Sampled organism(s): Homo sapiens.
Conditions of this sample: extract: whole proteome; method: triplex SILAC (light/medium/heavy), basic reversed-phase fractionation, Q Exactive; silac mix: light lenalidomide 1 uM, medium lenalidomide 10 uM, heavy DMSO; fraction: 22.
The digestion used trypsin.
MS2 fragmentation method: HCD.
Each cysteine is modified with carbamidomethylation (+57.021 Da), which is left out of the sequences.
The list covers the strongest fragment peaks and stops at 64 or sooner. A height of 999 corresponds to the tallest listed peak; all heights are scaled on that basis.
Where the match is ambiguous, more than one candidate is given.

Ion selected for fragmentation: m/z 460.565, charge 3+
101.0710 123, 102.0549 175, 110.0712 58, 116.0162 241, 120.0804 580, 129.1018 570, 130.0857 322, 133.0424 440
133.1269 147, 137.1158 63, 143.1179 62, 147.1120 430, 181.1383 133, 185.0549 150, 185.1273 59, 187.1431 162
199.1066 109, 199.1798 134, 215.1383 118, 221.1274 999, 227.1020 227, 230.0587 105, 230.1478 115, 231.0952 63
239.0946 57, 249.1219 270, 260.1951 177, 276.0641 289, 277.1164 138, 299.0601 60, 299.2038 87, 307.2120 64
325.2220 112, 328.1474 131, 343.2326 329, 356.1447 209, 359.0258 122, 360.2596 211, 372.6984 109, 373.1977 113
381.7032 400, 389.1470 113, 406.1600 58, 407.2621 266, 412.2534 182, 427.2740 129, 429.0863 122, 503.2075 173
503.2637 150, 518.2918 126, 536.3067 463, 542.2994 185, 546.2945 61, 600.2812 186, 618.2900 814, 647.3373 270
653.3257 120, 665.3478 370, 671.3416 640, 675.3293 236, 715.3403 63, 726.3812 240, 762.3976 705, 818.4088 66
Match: KTICDPEEFLK - 0.99
Mods: only the fixed ones | Monoisotopic mass: 1378.6803 Da | Share of listed intensity explained: 64% | Protein match: Rho guanine nucleotide exchange factor 6 (ARHGEF6, Q15052) | Precursor neutral mass: 1378.673 Da | Order taken from the database: K1-T2
Interpreted peaks: 102.0549 (imm E) | 120.0804 (imm F) | 129.1018 (y1-H2O) | 130.0857 (y1-NH3) | 133.0424 (imm C(cam)) | 147.1120 (y1) | 187.1431 (internal TI-CO) | 199.1066 (internal PE-CO) | 215.1383 (internal TI) | 227.1020 (internal PE) | 230.1478 (b2) | 249.1219 (internal EF-CO) | 260.1951 (y2) | 276.0641 (internal CD) | 277.1164 (internal EF) | 325.2220 (b3-H2O) | 343.2326 (b3) | 356.1447 (internal PEE) | 372.6984 (y6-H2O²⁺) | 381.7032 (y6²⁺) | 389.1470 (internal ICD) | 406.1600 (internal EEF) | 407.2621 (y3) | 503.2075 (internal PEEF) | 503.2637 (b4) | 518.2918 (y4-H2O) | 536.3067 (y4) | 600.2812 (b5-H2O) | 618.2900 (b5) | 647.3373 (y5-H2O) | 665.3478 (y5) | 715.3403 (b6) | 762.3976 (y6)